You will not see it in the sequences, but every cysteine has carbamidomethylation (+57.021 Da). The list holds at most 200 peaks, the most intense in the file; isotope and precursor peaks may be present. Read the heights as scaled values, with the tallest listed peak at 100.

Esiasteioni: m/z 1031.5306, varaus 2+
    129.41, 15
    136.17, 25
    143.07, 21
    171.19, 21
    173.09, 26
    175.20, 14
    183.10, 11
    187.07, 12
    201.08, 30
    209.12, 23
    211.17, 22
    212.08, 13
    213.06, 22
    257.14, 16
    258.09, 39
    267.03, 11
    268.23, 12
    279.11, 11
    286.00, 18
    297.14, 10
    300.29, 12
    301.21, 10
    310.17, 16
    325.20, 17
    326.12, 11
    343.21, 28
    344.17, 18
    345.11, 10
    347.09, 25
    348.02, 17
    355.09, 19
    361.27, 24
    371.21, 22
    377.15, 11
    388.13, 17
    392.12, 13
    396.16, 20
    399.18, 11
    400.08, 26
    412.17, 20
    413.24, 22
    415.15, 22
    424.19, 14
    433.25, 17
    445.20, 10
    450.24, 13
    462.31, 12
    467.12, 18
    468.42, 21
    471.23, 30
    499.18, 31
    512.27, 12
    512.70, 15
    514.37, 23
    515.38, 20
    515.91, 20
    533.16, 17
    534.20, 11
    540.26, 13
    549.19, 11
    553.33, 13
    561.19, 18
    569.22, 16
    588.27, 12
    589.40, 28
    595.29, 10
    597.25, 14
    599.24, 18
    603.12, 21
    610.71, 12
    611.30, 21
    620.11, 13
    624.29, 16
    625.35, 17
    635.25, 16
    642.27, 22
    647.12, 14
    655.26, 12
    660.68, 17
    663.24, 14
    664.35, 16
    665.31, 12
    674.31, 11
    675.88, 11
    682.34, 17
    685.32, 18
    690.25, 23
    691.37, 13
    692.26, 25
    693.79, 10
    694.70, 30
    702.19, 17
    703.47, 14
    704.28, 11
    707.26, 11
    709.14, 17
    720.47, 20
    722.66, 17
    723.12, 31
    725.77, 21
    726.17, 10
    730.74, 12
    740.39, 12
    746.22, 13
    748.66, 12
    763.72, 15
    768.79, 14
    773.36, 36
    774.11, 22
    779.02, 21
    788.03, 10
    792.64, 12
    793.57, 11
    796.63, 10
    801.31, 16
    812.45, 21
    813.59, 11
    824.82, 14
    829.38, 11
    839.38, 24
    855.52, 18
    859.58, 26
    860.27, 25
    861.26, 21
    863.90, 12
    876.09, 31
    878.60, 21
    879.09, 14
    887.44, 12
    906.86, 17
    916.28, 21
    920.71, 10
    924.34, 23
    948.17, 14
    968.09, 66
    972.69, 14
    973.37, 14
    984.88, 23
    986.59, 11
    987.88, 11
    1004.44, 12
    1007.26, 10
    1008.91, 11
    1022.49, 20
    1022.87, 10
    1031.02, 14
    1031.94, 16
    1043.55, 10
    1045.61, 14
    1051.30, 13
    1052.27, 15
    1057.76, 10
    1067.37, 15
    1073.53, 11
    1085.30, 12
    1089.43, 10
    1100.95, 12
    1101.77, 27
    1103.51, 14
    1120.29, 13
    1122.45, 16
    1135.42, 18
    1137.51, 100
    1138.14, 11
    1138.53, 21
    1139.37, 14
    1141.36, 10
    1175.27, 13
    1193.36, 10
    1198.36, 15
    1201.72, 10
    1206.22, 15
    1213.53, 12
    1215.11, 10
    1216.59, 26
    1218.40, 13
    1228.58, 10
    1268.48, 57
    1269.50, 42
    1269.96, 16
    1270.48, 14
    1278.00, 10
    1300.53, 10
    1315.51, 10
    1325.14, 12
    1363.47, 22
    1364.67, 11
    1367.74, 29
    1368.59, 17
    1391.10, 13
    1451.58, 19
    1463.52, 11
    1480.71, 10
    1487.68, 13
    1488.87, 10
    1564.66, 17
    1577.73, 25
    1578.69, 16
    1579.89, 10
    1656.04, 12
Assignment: TVGINPIVMPSNFDESTIK
Certainty: 99%
PTMs: none
Calculated mass: 2061.0452 Da
Mass error: +0.7 ppm
Share of listed intensity explained: 14%
Bonds covered: 10 of 18
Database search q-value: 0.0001
Protein: Nucleoside triphosphate pyrophosphatase (Tery_0163, Q11A17)
Protein's organism: Trichodesmium erythraeum
Peak identities: y(3) at 361.27; y(6) at 692.26; y(7) at 839.38; y(10) at 1137.51; y(11) at 1268.48; y(13) at 1480.71; y(14) at 1577.73; b(2) at 201.08; b(3) at 258.09; b(4) at 371.21; y(6)-H2O at 674.31; b(2)-H2O at 183.10; a(2) at 173.09; a(4) or y(3)-H2O at 343.21; y(11) isotope at 1269.50; y(14) isotope at 1578.69

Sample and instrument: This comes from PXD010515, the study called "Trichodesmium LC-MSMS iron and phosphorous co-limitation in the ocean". Species sampled: Trichodesmium erythraeum IMS101. Sample conditions: strain: IMS101. The peptides come from proteins digested with trypsin. Instrument for these spectra: Orbitrap Fusion. Fragments were measured at unit resolution, so match them within 0.5 m/z.